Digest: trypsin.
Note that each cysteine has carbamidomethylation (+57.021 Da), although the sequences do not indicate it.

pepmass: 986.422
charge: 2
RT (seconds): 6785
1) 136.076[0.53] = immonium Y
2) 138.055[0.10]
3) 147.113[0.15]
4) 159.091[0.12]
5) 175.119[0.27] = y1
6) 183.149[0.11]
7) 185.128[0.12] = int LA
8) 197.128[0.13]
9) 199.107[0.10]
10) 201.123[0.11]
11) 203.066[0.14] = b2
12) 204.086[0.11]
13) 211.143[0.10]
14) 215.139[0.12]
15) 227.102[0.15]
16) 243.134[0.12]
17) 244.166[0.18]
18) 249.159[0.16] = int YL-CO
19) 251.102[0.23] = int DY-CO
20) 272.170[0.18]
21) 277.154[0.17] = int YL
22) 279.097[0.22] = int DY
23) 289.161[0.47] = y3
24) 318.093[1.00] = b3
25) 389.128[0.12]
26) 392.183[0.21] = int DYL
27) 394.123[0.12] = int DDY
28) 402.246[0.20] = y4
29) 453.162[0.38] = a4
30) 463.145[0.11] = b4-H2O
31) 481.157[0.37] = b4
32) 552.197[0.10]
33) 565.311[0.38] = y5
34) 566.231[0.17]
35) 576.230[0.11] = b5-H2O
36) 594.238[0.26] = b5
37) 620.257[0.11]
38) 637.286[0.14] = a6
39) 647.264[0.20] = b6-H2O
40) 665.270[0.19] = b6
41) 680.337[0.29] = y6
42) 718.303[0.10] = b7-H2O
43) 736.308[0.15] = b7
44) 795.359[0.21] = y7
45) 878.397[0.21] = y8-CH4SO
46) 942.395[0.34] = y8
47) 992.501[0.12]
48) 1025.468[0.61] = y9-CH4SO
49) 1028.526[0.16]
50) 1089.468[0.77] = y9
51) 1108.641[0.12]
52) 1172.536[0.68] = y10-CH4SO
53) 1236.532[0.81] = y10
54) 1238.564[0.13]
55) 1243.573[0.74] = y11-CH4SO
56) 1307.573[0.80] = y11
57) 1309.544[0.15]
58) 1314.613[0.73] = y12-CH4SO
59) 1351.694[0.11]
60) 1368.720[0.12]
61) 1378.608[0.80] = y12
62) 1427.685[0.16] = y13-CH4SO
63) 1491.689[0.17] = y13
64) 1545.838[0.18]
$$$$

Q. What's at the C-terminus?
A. Arginine, R.

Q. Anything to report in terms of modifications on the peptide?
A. Yes. What should be reported: oxidation on M10.

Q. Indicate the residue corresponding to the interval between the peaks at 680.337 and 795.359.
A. The separation is 115.022, consistent with aspartate (D) at residue mass 115.027.

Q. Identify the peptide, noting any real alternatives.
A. SDDYLAAFFM(ox)DDYIGGR
Assignment confidence: high
Could also be: none

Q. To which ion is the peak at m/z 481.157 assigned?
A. The peak at m/z 481.157 belongs to b4, i.e. the first 4 residues (SDDY), charge 1+.

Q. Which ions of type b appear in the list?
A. b2, b3, b4, b5, b6 and b7.